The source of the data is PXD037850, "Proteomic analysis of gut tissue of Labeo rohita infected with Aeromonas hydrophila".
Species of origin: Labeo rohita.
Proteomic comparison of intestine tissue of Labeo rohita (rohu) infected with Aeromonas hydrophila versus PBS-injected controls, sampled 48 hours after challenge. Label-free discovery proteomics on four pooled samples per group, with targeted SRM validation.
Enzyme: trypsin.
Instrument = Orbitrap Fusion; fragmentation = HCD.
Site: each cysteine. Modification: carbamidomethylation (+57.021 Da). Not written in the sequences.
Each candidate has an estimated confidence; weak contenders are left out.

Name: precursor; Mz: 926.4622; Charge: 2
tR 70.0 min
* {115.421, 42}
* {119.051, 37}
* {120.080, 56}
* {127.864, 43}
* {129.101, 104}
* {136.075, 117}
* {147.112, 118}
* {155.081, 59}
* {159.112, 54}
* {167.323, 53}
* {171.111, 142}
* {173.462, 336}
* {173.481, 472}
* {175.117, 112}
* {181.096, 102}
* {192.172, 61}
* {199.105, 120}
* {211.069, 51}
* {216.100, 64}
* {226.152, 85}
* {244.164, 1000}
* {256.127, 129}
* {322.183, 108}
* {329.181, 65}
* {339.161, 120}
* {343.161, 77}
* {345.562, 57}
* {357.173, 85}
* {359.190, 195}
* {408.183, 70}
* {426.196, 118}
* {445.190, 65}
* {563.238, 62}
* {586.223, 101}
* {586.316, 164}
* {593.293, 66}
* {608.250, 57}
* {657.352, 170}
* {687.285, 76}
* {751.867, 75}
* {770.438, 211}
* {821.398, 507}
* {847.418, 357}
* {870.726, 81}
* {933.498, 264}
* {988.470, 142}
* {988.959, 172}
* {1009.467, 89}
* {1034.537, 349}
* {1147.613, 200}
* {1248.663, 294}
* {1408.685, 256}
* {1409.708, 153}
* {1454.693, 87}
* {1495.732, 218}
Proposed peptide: TGPTSCTLTYLAQVDPK (confident)
Formula: C80H130N20O28S
Matched intensity: 56%
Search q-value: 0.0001
Neutral mass: 1850.910 Da
Interpreted peaks: 147.11 = y1+, 244.16 = y2+, 359.19 = y3+, 586.32 = y5+, 657.35 = y6+, 770.44 = y7+, 933.50 = y8+, 1034.54 = y9+, 1248.66 = y11+, 1495.73 = y13+, 847.42 = y15++, 256.13 = b3+, 357.17 = b4+, 129.10 = y1-H2O+, 226.15 = y2-H2O+, 339.16 = b4-H2O+, 426.20 = b5-H2O+, 586.22 = b6-H2O+, 329.18 = a4+, 155.08 = int GP, 171.11 = int PT-CO, 181.10 = int PT-H2O, 199.11 = int PT, 343.16 = int QVD, 136.08 = imm(Y)